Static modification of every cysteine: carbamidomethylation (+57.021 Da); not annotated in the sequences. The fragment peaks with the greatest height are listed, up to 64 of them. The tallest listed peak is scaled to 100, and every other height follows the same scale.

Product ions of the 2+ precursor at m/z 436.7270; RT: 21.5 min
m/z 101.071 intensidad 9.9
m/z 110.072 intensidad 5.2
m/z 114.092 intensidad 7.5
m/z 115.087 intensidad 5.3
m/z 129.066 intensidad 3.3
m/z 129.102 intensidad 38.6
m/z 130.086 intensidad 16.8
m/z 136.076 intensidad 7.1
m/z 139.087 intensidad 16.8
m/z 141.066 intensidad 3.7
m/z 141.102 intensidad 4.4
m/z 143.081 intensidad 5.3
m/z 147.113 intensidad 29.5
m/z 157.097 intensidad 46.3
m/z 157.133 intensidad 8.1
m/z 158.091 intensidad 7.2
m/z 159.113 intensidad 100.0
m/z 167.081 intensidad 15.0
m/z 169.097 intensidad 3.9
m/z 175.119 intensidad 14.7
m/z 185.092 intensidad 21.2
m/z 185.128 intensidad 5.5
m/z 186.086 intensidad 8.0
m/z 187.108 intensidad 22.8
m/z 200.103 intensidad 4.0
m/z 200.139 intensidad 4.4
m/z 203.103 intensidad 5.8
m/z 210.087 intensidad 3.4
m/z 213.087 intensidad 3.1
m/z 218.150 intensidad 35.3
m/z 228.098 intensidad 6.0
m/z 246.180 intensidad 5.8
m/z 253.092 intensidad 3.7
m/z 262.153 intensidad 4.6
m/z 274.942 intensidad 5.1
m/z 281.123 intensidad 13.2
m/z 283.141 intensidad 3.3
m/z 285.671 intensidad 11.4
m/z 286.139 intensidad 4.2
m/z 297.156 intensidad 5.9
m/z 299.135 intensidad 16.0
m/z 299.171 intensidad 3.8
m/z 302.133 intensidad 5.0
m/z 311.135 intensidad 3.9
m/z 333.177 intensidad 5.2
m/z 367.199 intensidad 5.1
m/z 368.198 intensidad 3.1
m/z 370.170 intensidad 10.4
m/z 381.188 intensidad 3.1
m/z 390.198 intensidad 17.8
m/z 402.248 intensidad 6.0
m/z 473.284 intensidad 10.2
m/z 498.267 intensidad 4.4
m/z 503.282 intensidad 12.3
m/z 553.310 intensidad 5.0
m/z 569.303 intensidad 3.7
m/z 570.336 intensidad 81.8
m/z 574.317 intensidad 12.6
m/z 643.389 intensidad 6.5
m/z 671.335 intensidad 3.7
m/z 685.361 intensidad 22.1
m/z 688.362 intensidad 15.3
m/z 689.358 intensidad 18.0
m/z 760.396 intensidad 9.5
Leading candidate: (+26.02)-ASNALGDAK - fairly high
Modified residues: an acetaldehyde adduct on the N-terminus; Calculated mass: 871.4399 Da; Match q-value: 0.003; Precursor neutral mass: 871.439 Da; Residues the ladder does not order: A1-S2
What each peak is: y1-H2O (129.102), y1-NH3 (130.086), y1 (147.113), a2 (157.097), b2-H2O (167.081), b2 (185.092), y2-H2O (200.139), y2 (218.150), b3-H2O (281.123), LGD internal (286.139), b3 (299.135), NAL internal (299.171), y3 (333.177), b4 (370.170), y4 (390.198), y5 (503.282), y6 (574.317), y7-NH3 (671.335), y7 (688.362)

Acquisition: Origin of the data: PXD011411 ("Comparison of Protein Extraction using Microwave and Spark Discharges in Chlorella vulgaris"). Species: Chlorella vulgaris. Proteins were digested with trypsin. Run on Q Exactive, fragmented with HCD.